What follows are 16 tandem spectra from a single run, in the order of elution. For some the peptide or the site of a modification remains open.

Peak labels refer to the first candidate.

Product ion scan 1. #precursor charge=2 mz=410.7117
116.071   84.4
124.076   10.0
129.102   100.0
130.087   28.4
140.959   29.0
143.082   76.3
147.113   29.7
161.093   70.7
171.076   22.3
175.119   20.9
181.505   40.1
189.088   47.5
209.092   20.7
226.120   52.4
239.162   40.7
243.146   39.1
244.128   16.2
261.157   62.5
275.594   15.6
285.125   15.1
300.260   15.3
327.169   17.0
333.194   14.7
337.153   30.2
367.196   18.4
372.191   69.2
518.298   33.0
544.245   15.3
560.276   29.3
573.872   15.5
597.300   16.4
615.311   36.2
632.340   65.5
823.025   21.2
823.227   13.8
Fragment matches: 147.113 y1, 261.157 y2, 518.298 y4, 632.340 y5, 367.196 y6++, 189.088 b2, 560.276 b5, 129.102 y1-H2O, 130.087 y1-NH3, 243.146 y2-H2O, 244.128 y2-NH3, 372.191 y3-H2O, 615.311 y5-NH3, 171.076 b2-H2O, 285.125 b3-H2O, 161.093 a2
Top hit: STNKENK (99%)
Modifications: none
Precursor error: +0.2 ppm

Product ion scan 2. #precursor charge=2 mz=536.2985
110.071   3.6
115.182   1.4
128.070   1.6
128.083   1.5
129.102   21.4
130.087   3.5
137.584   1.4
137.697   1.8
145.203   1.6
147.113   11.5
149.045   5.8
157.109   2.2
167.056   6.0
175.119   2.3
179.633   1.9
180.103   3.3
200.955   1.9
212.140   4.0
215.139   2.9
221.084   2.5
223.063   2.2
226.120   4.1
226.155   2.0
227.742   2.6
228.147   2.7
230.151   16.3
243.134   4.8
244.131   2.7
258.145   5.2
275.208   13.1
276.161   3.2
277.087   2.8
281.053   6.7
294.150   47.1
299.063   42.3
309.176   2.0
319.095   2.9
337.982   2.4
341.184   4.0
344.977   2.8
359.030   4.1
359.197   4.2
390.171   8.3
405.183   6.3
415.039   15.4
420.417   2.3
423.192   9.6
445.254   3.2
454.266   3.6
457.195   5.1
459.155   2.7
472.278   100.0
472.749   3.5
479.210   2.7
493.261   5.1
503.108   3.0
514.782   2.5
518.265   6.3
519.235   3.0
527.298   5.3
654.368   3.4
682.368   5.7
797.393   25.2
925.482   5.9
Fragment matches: 147.113 y1, 275.208 y2, 228.147 b2, 682.368 b8, 797.393 b9, 925.482 b10, 129.102 y1-H2O, 130.087 y1-NH3, 472.278 y4-NH3, 654.368 a8, 527.298 parent-H2O++, 226.120 APG internal, 244.131 SGV internal
Top hit: RAPGGSGVDKK (90%)
Modifications: none
Precursor error: -0.8 ppm

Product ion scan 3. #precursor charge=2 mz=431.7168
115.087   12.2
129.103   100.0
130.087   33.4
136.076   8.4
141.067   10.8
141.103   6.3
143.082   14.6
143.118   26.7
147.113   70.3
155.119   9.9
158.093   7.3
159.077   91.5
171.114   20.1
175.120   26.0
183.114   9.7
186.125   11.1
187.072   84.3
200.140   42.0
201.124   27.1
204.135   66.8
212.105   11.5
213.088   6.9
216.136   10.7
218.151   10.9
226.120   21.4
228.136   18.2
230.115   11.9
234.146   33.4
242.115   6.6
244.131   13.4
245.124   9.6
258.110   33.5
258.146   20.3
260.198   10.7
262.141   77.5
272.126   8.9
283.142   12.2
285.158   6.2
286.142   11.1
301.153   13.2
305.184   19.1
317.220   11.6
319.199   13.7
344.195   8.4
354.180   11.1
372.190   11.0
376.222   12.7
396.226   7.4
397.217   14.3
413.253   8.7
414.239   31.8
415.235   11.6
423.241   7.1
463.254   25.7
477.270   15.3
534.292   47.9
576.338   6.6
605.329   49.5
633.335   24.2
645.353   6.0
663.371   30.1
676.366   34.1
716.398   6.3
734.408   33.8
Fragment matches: 147.113 y1, 234.146 y2, 305.184 y3, 376.222 y4, 463.254 y5, 534.292 y6, 605.329 y7, 676.366 y8, 187.072 b2, 258.110 b3, 129.103 y1-H2O, 130.087 y1-NH3, 216.136 y2-H2O, 159.077 a2, 230.115 a3, 285.158 AAAA internal, 301.153 AAAS internal
Top hit: DAAAASAASK (99%)
Modifications: none
Precursor error: -0.2 ppm

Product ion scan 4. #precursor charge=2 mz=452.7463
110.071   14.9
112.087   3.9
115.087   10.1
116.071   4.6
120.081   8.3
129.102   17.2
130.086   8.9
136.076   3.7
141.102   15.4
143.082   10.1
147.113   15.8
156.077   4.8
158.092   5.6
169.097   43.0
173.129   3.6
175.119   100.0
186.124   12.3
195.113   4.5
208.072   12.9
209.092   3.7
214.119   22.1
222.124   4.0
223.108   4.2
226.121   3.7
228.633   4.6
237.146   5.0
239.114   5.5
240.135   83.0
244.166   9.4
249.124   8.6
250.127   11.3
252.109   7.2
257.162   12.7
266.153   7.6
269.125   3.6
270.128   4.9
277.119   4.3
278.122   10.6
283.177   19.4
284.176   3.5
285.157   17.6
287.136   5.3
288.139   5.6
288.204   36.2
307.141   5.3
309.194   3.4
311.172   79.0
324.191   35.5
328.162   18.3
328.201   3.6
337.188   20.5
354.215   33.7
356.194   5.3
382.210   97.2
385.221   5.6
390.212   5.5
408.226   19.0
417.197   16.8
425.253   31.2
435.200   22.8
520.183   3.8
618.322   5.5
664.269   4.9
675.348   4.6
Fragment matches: no assignments
Top hit: no peptide assigned

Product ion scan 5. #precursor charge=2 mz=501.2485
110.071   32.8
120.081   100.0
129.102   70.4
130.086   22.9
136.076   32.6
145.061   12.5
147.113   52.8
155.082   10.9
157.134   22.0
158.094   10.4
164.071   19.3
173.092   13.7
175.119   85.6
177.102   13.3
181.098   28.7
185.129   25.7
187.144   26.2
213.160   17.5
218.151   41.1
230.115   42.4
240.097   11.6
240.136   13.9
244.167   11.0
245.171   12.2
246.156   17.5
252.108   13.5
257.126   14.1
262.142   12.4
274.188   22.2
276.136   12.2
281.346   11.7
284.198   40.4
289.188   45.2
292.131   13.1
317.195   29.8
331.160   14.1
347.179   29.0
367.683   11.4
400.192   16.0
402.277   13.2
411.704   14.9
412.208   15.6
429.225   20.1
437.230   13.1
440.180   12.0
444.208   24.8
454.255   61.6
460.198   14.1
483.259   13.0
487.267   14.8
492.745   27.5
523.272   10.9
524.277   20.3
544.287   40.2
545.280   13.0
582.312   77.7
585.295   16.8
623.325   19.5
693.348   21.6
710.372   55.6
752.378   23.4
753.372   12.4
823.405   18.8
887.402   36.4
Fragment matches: 175.119 y1, 246.156 y2, 317.195 y3, 454.255 y4, 582.312 y5, 710.372 y6, 429.225 y7++, 145.061 b2, 292.131 b3, 158.094 y1-NH3, 437.230 y4-NH3, 693.348 y6-NH3, 347.179 y6-NH3++, 492.745 parent-NH3++, 110.071 imm H, 120.081 imm F
Top hit: SGFQQHAAR (99%)
Modifications: none
Precursor error: -1.4 ppm

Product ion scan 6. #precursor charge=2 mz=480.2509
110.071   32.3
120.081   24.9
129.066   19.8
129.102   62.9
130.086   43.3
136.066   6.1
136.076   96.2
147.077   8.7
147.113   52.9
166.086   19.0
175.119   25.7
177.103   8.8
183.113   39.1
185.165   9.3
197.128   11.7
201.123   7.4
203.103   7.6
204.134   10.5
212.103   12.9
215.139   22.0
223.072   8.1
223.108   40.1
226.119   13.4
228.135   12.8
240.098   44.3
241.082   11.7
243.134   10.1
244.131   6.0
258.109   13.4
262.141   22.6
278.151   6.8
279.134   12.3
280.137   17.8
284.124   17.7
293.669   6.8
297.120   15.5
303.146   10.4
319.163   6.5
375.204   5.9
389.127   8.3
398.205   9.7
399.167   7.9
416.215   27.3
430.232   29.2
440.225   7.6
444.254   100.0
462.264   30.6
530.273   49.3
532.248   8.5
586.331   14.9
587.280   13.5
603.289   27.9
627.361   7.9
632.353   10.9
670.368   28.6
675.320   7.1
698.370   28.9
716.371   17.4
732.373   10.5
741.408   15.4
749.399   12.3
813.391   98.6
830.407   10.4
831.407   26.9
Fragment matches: 147.113 y1, 262.141 y2, 430.232 y4, 586.331 y5, 293.669 y5++, 749.399 y6, 375.204 y6++, 530.273 b4, 698.370 b6, 813.391 b7, 129.102 y1-H2O, 130.086 y1-NH3, 244.131 y2-H2O, 732.373 y6-NH3, 416.215 y7-NH3++, 183.113 a2, 670.368 a6, 284.124 PAD internal, 440.225 RPAD internal, 136.076 imm Y
Top hit: (-17.03)-QVYRPADK (99%)
Modifications: cyclisation to pyroglutamate on the N-terminus
Precursor error: +0.0 ppm

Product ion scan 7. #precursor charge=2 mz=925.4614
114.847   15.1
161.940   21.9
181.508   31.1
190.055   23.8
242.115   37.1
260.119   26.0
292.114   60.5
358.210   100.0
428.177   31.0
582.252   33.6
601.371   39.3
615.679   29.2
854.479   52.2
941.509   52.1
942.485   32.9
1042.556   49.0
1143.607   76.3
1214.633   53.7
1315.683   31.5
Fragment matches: 358.210 y3, 854.479 y8, 941.509 y9, 1042.556 y10, 1143.607 y11, 1214.633 y12, 1315.683 y13, 242.115 b3-H2O
Top hit: ASTSSTTATTSPSLAQPNK (90%)
Modifications: none
Precursor error: +0.9 ppm

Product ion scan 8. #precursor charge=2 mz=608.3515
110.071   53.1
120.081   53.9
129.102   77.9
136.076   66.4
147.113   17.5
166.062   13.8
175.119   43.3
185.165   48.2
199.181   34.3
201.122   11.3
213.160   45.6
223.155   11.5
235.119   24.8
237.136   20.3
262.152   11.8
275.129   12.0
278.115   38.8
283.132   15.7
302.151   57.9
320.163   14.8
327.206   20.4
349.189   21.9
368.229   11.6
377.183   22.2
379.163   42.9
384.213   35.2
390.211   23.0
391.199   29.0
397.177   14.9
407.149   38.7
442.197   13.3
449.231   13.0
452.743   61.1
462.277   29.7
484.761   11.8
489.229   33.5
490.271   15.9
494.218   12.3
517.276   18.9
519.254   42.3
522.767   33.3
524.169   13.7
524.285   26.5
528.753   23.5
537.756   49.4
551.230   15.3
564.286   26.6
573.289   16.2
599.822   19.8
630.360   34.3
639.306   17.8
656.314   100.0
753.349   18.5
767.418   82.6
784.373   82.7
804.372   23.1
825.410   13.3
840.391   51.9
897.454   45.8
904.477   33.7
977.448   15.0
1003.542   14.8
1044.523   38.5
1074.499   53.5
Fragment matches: no assignments
Top hit: not identified

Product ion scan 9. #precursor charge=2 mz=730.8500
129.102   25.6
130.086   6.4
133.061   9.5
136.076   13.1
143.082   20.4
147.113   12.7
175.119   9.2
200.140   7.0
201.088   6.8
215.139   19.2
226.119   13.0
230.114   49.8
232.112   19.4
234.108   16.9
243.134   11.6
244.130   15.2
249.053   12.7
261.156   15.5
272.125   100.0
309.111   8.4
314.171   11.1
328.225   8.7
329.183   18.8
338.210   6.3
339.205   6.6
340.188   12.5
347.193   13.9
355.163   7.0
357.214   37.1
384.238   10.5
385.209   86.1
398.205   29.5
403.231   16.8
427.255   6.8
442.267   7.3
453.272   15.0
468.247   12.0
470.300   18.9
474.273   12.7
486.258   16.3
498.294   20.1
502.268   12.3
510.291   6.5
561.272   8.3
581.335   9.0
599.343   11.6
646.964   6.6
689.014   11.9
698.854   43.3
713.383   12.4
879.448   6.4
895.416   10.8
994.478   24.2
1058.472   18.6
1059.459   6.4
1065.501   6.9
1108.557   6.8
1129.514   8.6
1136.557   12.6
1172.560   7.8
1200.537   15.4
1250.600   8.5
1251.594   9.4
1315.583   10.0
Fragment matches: 147.113 y1, 261.156 y2, 403.231 y4, 384.238 b3, 1058.472 b8, 1129.514 b9, 1200.537 b10, 129.102 y1-H2O, 130.086 y1-NH3, 244.130 y2-NH3, 1059.459 y9-H2O, 879.448 b7-CH4SO, 994.478 b8-CH4SO, 1136.557 b10-CH4SO, 1250.600 b11-CH4SO, 200.140 a2, 1172.560 a10, 698.854 parent-CH4SO++, 1251.594 b11-CH4SO 13C
Top hit: NIRPM(+15.99)WEDAANK (90%)
Modifications: oxidation on M5
Precursor error: -1.6 ppm

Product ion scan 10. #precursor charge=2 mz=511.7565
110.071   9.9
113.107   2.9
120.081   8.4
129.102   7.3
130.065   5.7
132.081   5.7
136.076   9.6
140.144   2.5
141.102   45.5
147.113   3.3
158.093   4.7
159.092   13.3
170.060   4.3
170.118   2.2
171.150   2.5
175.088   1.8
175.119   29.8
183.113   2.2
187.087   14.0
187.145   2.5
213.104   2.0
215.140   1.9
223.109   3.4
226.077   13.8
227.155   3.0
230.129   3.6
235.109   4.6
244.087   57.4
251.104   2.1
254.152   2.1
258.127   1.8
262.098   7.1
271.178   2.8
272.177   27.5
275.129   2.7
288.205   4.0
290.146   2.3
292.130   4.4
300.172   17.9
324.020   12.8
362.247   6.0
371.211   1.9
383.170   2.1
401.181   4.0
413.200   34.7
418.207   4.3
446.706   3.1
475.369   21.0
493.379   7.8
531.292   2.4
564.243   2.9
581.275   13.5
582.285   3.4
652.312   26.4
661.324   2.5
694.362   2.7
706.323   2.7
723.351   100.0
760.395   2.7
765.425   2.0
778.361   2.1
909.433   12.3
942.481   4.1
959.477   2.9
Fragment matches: 175.119 y1, 290.146 y2, 418.207 y3, 581.275 y4, 652.312 y5, 723.351 y6, 909.433 y7, 300.172 b2, 371.211 b3, 158.093 y1-NH3, 401.181 y3-NH3, 564.243 y4-NH3, 706.323 y6-NH3, 446.706 y7-NH3++, 272.177 a2, 230.129 WA-CO internal, 235.109 AY internal, 258.127 WA internal, 292.130 YQ internal, 136.076 imm Y, 159.092 imm W
Top hit: LWAAYQDR (99%)
Modifications: none
Precursor error: +0.3 ppm

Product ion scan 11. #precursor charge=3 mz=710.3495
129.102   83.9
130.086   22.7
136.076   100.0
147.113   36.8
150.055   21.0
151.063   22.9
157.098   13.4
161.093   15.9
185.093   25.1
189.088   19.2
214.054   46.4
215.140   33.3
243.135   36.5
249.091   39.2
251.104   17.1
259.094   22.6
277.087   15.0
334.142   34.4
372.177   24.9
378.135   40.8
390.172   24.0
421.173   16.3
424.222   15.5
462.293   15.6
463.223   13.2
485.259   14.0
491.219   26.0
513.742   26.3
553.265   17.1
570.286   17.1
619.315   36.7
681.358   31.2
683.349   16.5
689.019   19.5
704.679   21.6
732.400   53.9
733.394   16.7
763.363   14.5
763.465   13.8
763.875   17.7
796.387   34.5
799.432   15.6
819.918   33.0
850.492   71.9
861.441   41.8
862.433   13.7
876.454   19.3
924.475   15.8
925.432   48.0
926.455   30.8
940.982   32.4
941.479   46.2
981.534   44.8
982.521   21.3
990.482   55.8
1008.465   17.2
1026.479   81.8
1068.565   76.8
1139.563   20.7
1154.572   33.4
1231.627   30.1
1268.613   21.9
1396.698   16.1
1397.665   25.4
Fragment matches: 147.113 y1, 424.222 y3, 553.265 y4, 681.358 y5, 796.387 y6, 925.432 y7, 463.223 y7++, 1026.479 y8, 513.742 y8++, 1139.563 y9, 570.286 y9++, 1268.613 y10, 619.315 b5, 732.400 b6, 861.441 b7, 990.482 b8, 129.102 y1-H2O, 130.086 y1-NH3, 1008.465 y8-H2O, 689.019 parent-CH4SO+++, 704.679 parent-NH3+++, 372.177 IEE internal, 378.135 TM(+15.99)E internal, 390.172 M(+15.99)EL internal, 491.219 TM(+15.99)EL internal, 136.076 imm Y
Top hit: KTM(+15.99)ELIEELTEDKENYK (99%)
Modifications: oxidation on M3
Precursor error: +1.0 ppm

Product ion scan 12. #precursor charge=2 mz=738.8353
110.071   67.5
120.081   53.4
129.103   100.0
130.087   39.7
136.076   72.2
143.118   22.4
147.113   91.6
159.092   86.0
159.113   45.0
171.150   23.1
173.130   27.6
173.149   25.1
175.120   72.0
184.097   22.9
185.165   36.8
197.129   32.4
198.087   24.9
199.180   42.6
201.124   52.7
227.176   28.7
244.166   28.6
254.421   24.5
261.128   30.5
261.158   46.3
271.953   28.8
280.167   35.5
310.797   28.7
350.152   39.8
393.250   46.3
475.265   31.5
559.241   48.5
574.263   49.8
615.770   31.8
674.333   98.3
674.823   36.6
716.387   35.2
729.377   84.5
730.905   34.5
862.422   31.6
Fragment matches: no assignments
Top hit: no reliable match

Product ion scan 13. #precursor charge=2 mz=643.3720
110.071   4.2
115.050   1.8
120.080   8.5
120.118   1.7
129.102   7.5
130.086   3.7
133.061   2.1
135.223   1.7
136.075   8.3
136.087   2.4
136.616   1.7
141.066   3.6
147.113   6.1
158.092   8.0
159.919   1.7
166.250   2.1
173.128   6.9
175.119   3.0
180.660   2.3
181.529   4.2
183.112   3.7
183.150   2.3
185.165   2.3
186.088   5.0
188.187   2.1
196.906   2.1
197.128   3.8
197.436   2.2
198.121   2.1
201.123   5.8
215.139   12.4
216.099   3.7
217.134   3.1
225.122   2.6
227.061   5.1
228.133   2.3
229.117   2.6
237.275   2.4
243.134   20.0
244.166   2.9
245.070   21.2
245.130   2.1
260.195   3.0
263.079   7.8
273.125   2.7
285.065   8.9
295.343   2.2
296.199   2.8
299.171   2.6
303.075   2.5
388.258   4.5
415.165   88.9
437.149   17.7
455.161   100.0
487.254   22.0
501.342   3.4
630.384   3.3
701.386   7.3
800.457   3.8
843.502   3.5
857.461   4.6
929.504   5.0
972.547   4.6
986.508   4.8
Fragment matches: 147.113 y1, 388.258 y3, 501.342 y4, 630.384 y5, 843.502 y7, 972.547 y8, 201.123 b2, 129.102 y1-H2O, 130.086 y1-NH3, 183.112 b2-H2O, 296.199 b3-H2O, 173.128 a2
Top hit: LSLENVELLQK (90%)
Modifications: none
Precursor error: +0.4 ppm

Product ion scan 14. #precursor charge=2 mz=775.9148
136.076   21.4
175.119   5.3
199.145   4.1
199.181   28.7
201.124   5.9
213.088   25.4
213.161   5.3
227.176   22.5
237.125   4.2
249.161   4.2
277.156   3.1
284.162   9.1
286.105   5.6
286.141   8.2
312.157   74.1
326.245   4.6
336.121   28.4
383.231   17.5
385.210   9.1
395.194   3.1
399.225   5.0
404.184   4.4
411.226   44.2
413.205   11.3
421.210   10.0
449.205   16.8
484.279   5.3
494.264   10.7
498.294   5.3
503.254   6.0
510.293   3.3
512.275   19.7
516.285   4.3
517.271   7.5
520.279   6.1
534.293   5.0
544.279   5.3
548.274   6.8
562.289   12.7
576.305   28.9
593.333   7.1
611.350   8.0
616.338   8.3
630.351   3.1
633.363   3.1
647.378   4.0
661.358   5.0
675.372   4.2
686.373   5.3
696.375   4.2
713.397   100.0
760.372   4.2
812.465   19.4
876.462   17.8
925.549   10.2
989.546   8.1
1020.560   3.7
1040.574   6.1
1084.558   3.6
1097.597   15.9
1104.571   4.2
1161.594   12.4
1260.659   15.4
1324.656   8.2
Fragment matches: 175.119 y1, 876.462 y8, 989.546 y9, 1104.571 y10, 1161.594 y11, 1324.656 y12, 227.176 b2, 562.289 b5, 675.372 b6, 616.338 y6-CH4SO, 713.397 y7-CH4SO, 760.372 y7-NH3, 812.465 y8-CH4SO, 925.549 y9-CH4SO, 1040.574 y10-CH4SO, 1097.597 y11-CH4SO, 1260.659 y12-CH4SO, 544.279 b5-H2O, 199.181 a2, 534.293 a5, 647.378 a6, 136.076 imm Y
Top hit: LLYGDLVPTSGM(+15.99)IR (90%)
Modifications: oxidation on M12
Precursor error: -1.5 ppm

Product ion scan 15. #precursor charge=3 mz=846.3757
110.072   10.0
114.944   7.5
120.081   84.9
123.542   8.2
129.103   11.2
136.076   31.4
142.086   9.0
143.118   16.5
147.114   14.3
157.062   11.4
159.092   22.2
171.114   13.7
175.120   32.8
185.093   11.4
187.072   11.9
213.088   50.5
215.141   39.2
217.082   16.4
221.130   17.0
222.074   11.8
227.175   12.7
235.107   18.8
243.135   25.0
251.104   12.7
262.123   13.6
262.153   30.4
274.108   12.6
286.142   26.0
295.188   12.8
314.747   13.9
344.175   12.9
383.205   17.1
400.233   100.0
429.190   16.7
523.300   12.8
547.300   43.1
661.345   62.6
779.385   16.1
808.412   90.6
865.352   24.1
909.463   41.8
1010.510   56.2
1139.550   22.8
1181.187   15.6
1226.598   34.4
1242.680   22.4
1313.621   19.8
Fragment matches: 175.120 y1, 400.233 y4, 547.300 y5, 661.345 y6, 808.412 y7, 909.463 y8, 1010.510 y9, 1139.550 y10, 1226.598 y11, 1313.621 y12, 243.135 b2, 865.352 b8, 383.205 y4-NH3, 215.141 a2, 185.093 PD-CO internal, 187.072 EG internal, 213.088 PD internal, 217.082 ES internal, 235.107 FS internal, 120.081 imm F
Top hit: LEGESSDFPDFSSETTFNFPGAR (99%)
Modifications: none
Precursor error: +0.9 ppm

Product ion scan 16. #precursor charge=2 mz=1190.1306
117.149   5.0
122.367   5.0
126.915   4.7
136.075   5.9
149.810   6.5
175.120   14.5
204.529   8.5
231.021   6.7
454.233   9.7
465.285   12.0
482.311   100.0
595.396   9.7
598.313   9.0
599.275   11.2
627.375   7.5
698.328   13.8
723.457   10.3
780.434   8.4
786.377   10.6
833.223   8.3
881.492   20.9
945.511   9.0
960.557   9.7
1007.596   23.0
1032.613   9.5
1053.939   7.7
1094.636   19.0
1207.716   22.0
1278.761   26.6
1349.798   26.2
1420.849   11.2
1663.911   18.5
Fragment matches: 175.120 y1, 482.311 y4, 595.396 y5, 723.457 y6, 1007.596 y9, 1094.636 y10, 1207.716 y11, 1278.761 y12, 1349.798 y13, 1420.849 y14, 1663.911 y17, 465.285 y4-NH3, 599.275 b6-H2O
Top hit: (+42.01)-TTPSTSVGDAAAALSGNLQLPPLR (90%)
Modifications: acetylation on the N-terminus
Precursor error: +1.0 ppm

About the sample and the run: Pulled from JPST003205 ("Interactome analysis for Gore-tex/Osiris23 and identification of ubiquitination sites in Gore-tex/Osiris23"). The sample was prepared from Drosophila melanogaster. The study asks how the ER protein Gore-tex/Osiris23 (Gox) drives nanopore formation in Drosophila olfactory hair cuticle through ER-phagy and endocytosis. Affinity purification mass spectrometry of tagged Gox expressed in S2 cells was used to find interacting proteins, and a PTM analysis mapped Gox ubiquitination sites. S2 cells transfected with HA- or Flag-tagged Gox; RIPA lysis; immunoprecipitation with antibody magnetic beads; digestion; nanoLC C18 with LTQ-Orbitrap Velos Pro (CID, experiment 1) or Orbitrap Eclipse with Aurora column (HCD, experiments 2-3), data-dependent. Sample conditions: strain: Schneider 2 (S2) cells; material: cultured cells; medium: Sf-900II serum-free medium. Digestion was done with trypsin.